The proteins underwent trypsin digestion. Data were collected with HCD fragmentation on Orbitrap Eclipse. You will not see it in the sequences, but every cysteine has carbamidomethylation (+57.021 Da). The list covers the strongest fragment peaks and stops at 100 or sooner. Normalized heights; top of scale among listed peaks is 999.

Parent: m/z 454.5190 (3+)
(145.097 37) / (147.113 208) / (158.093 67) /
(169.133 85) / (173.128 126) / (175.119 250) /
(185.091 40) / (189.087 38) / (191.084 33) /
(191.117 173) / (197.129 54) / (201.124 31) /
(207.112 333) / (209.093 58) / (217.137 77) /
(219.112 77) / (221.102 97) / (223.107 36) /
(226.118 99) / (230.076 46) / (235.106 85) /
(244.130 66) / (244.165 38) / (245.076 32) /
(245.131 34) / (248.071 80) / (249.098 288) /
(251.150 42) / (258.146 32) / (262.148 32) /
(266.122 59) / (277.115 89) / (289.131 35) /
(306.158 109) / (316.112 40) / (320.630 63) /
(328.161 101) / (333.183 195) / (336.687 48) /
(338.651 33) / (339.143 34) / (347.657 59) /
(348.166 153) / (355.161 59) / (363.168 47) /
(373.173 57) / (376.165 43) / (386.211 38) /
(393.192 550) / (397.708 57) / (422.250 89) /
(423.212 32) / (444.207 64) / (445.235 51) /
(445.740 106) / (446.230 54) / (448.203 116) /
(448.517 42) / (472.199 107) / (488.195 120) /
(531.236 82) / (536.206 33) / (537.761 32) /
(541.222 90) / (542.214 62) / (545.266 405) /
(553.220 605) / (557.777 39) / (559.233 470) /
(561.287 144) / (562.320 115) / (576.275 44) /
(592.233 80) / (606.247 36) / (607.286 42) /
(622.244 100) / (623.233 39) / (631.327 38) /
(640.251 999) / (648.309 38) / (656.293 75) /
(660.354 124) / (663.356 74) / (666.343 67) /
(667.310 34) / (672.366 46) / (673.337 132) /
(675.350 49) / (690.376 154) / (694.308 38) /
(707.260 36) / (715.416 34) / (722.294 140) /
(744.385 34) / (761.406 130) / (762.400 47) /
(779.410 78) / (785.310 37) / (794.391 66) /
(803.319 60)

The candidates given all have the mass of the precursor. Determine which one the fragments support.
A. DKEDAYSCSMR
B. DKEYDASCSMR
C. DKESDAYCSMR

A

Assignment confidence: secure, 99%
Peaks accounted for: [(640.251, "y5"), (553.220, "y4"), (393.192, "y3"), (559.233, "b5"), (207.112, "int AY-CO"), (175.119, "y1"), (722.294, "b6"), (488.195, "b4"), (306.158, "y2"), (622.244, "y5-H2O"), (226.118, "b2-H2O"), (541.222, "b5-H2O"), (277.115, "y4++"), (235.106, "int AY"), (531.236, "a5"), (248.071, "int SC"), (158.093, "y1-NH3"), (244.130, "b2"), (444.207, "int KEDA"), (320.630, "y5++"), (542.214, "b5-NH3"), (803.319, "y6"), (355.161, "b3-H2O"), (373.173, "b3"), (376.165, "y3-NH3"), (448.517, "precursor-H2O+++"), (316.112, "int EDA"), (623.233, "y5-NH3"), (694.308, "a6"), (785.310, "y6-H2O"), (289.131, "y2-NH3"), (258.146, "int KE"), (245.076, "int ED")]